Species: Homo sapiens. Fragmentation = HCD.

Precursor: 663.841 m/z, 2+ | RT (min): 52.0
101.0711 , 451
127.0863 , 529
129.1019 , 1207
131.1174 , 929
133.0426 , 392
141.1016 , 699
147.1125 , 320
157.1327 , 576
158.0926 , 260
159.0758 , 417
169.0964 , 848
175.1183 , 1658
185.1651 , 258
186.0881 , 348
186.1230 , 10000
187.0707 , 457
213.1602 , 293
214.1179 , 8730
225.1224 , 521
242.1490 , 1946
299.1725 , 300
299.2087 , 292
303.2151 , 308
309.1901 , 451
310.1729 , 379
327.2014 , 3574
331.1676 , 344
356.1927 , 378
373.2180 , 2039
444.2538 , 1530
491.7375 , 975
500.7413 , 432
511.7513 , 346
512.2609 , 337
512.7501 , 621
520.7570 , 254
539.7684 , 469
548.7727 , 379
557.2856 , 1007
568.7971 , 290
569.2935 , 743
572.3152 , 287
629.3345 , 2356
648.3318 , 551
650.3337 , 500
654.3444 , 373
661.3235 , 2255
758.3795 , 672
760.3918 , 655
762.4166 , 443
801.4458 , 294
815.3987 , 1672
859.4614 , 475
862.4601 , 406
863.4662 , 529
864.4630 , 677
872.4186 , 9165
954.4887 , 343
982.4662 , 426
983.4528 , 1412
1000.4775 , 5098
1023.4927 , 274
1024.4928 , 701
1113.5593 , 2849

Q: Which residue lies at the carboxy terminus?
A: Arginine, symbol R.

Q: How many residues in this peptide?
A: 13 residues long.

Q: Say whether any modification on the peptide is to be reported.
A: None to report.

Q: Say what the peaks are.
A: y1 at 175.1183, y3 at 373.2180, y4 at 444.2538, y5 at 572.3152, y6 at 629.3345, y7 at 758.3795, y8 at 815.3987, y9 at 872.4186, y10 at 1000.4775, y10(2+) at 500.7413, y11 at 1113.5593, y11(2+) at 557.2856, b2 at 214.1179, b3 at 327.2014, y1-NH3 at 158.0926, y3-NH3 at 356.1927, y10-H2O at 982.4662, y10-NH3 at 983.4528, y10-H2O(2+) at 491.7375, y11-NH3(2+) at 548.7727, b3-H2O at 309.1901, b3-NH3 at 310.1729, a2 at 186.1230, a3 at 299.2087, int AP-CO at 141.1016, int GE-CO at 159.0758, int AP at 169.0964, int VL-CO at 185.1651, int QG at 186.0881, int GE at 187.0707, int VL at 213.1602, int LQ at 242.1490, int LQG at 299.1725, Q immonium at 101.0711

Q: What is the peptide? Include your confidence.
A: NVLQGGEGQAPTR
Conf.: secure